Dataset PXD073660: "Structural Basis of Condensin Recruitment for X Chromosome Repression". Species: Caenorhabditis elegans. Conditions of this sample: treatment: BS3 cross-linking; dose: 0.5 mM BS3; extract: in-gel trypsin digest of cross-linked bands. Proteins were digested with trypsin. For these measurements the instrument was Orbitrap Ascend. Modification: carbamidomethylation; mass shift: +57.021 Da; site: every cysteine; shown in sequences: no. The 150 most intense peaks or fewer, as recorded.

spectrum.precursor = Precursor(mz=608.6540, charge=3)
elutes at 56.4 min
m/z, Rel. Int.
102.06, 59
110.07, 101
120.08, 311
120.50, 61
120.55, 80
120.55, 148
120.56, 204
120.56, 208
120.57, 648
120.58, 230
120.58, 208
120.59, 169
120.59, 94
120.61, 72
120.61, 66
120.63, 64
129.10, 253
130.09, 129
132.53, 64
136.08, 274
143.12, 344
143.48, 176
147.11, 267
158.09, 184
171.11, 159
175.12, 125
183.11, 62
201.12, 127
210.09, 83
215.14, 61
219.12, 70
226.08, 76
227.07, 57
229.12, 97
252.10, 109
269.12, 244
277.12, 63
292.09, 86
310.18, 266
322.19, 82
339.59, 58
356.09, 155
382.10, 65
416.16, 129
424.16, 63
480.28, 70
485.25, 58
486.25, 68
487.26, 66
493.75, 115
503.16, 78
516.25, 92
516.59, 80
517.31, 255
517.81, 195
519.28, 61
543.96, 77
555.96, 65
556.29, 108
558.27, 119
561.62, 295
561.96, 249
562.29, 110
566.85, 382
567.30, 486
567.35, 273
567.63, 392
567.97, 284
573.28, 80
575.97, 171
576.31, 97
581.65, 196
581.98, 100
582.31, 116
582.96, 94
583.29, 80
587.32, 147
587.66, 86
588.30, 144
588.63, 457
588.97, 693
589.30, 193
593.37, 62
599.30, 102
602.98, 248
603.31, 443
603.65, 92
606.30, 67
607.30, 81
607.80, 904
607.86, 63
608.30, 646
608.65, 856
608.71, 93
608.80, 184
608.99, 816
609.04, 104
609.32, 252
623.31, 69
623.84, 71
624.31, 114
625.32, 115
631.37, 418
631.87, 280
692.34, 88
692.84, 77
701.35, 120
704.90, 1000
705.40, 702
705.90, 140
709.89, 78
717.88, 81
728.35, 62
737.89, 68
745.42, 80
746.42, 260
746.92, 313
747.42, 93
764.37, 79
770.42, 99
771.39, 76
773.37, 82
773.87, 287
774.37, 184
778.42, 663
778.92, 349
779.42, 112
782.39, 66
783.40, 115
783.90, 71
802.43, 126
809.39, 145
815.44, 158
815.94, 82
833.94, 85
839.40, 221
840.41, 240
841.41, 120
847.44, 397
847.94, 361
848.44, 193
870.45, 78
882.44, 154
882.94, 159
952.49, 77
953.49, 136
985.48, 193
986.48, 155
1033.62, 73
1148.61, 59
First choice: (+26)-NQM(ox)FEVGNRLLGIYK
Probability: 85%
Mass error: +0.1 ppm; Matched intensity: 40%; From protein: Chromosome condensation protein dpy-27 (dpy-27, P48996)
Fragment ions:
* 704.90 = y12^2
* 608.65 = parent^3
* 608.99 = parent^3 isotope
* 705.40 = y12^2 isotope
* 778.42 = y13^2
* 603.31 = parent-NH3^3 isotope
* 631.37 = y11^2
* 566.85 = y10^2
* 778.92 = y13^2 isotope
* 746.92 = y13-CH4SO^2 isotope
* 120.08 = F immonium
* 631.87 = y11^2 isotope
* 136.08 = Y immonium
* 567.35 = y10^2 isotope
* 147.11 = y1
* 310.18 = y2
* 746.42 = y13-CH4SO^2
* 517.31 = y9^2
* 129.10 = y1-H2O
* 609.32 = parent^3 2nd isotope
* 602.98 = parent-NH3^3
* 269.12 = b2
* 517.81 = y9^2 isotope
* 587.32 = parent-CH4SO^3
* 705.90 = y12^2 2nd isotope
* 416.16 = b3
* 130.09 = y1-NH3
* 701.35 = b12^2
* 779.42 = y13^2 2nd isotope
* 252.10 = b2-NH3
* 747.42 = y13-CH4SO^2 2nd isotope
* 603.65 = parent-NH3^3 2nd isotope
* 692.34 = b12-H2O^2
* 587.66 = parent-CH4SO^3 isotope
* 833.94 = y14-NH3^2
* 692.84 = b12-NH3^2
* 1033.62 = y9
* 480.28 = y4
* 424.16 = internal-M(ox)FE
* 519.28 = y13^3
* 102.06 = E immonium